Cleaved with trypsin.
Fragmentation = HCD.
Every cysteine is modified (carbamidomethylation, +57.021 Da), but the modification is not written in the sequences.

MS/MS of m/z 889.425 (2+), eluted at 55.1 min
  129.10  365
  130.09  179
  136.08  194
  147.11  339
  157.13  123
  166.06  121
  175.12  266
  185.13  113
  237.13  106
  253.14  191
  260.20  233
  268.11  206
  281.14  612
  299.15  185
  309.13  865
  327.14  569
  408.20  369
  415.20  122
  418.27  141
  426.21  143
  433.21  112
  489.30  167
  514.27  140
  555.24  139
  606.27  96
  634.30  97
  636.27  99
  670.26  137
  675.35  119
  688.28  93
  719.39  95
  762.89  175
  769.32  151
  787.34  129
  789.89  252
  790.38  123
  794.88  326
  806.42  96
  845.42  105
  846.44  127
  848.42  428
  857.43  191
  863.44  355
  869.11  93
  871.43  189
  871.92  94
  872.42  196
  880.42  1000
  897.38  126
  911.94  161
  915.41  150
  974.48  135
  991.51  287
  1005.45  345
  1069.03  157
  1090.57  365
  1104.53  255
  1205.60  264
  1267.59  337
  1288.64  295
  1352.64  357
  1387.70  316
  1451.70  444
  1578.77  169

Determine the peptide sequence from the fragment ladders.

In neutral form, the 2+ precursor at m/z 889.425 has a mass of 1776.835 Da.

y-ion ladder, read starting at the C-terminus, from H2O plus a proton (19.018):
y1 147.11: +128.09 = K
y2 260.20: +113.09 = L/I
y4 418.27: +158.07 = a gap, perhaps A + S, or G + T
y5 489.30: +71.03 = A
y7 719.39: +230.09 = a gap, perhaps E + T, or M + V
y8 806.42: +87.03 = S
y9 863.44: +57.02 = G
y10 991.51: +128.07 = Q
y11 1090.57: +99.06 = V
y12 1205.60: +115.03 = D
y13 1352.64: +147.04 = M(+15.99)
y14 1451.70: +99.06 = V
Remaining mass between the last y ion and MH+: 326.14 = possibly Y + Y

With a proton (1.007) as the starting point, the b ladder from the N-terminus reads:
b2 327.14: +326.13 = possibly Y + Y
b3 426.21: +99.07 = V
b5 688.28: +262.07 = a gap, perhaps D + M(+15.99), or M + M
b6 787.34: +99.06 = V
b7 915.41: +128.07 = Q

That gives <gap 326.13>VM[Oxidation]DVQGS<gap 230.09>A<gap 158.07>LK; these steps do not settle the rest. Each L may be isoleucine.

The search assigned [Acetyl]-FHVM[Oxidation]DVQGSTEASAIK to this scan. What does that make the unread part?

326.13 = [Acetyl]-FH (calculated 326.138)
230.09 = TE (calculated 230.090)
158.07 = SA (calculated 158.069)
The peptide's calculated mass is 1776.835 Da.

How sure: probable
Annotation: 880.42 p-H2O 2+, 309.13 b2-H2O, 327.14 b2, 1451.70 y14, 408.20 b3-H2O, 129.10 y1-H2O, 1090.57 y11, 1352.64 y13, 863.44 y9, 147.11 y1, 794.88 y15 2+, 1387.70 y14-CH4SO, 1288.64 y13-CH4SO, 991.51 y10, 1205.60 y12, 260.20 y2, 299.15 a2, 130.09 y1-NH3, 762.89 y15-CH4SO 2+, 489.30 y5, 769.32 b6-H2O, 915.41 b7, 426.21 b3, 418.27 y4, 555.24 b4-H2O, 670.26 b5-H2O, 974.48 y10-NH3, 787.34 b6, 897.38 b7-H2O, 157.13 AI-CO internal, 185.13 AI internal, 237.13 HV internal, 845.42 y9-H2O, 636.27 b11-H2O 2+, 806.42 y8, 719.39 y7, 688.28 b5